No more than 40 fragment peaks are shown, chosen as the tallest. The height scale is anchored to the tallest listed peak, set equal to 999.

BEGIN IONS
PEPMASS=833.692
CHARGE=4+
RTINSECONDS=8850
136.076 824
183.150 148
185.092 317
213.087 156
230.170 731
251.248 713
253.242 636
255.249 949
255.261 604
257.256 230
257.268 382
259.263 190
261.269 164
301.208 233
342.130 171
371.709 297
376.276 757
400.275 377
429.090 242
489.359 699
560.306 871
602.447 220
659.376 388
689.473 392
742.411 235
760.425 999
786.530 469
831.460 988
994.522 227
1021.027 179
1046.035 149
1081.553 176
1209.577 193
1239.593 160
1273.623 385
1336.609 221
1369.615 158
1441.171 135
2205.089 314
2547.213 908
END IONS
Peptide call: [TMT6plex]-AVC[Carbamidomethyl]VTAYSPLGSGDRPWASPDEPSLLK[TMT6plex], probability 99%
Modifications: a TMT 6/10/11-plex tag on the N-terminus, carbamidomethylation on C3 and a TMT 6/10/11-plex tag on K27 | Calculated mass: 3330.7324 Da | Matched intensity: 61% | Bonds covered: 15 of 26 | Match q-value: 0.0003 | From protein: alcohol dehydrogenase (NADP(+)) (A0A3Q2FT72) | Protein's organism: Cyprinodon variegatus | Precursor neutral mass: 3330.739 Da | Stretches of unproven order: P9-L10, G11-S19, P20-E22
Peaks accounted for: 136.076 (immonium Y), 185.092 (SP internal), 213.087 (PD internal), 230.170 (cleaved tag), 301.208 (b1), 342.130 (PDE internal), 376.276 (y1), 400.275 (b2), 489.359 (y2), 560.306 (b3), 602.447 (y3), 659.376 (b4), 689.473 (y4), 742.411 (b5-H2O), 760.425 (b5), 786.530 (y5), 831.460 (b6), 994.522 (b7), 1021.027 (y17++), 1081.553 (b8), 1273.623 (b22++), 2205.089 (b19)

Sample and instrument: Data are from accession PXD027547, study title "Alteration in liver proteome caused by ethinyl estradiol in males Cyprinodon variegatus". The sample was taken from Cyprinodon variegatus. Sample details: run type: fraction series; material: liver; sex: male; TMT mix: 5 ethinyl estradiol 100 ng/L pools and 5 solvent control (DMSO) pools; time: 7 days exposure. Enzyme used for proteolysis: trypsin. Instrument for these spectra: LTQ Orbitrap Elite.